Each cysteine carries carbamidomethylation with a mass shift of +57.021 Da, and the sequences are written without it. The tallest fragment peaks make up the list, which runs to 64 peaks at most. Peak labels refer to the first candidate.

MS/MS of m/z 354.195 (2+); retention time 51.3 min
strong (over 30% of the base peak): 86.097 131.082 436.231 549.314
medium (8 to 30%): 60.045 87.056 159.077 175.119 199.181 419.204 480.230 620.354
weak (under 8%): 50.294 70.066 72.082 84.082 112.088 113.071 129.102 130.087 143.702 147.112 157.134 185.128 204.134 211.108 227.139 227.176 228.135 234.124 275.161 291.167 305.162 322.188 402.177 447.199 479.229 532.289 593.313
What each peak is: 60.045 is a1, 86.097 is Imm-L/I, 112.088 is Imm-R-NH3, 131.082 is a2, 159.077 is b2, 175.119 is y1, 228.135 is int(GIG), 275.161 is y5++, 305.162 is y2-NH3, 322.188 is y2, 532.289 is y5-NH3, 549.314 is y5, 620.354 is y6
Top hit: SAGIGFR
Confidence: tentative, 60%
Other possibilities: SAIGGFR (speculative, 30%)
The order of two neighbouring residues is in doubt.
Precursor neutral mass: 706.375 Da

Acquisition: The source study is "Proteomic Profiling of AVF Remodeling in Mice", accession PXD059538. Sampled organism(s): Mus musculus. Recorded for this sample: material: inferior vena cava tissue; time: postoperative day 7. The peptides come from proteins digested with trypsin. What were the spectra measured on? Q Exactive HF.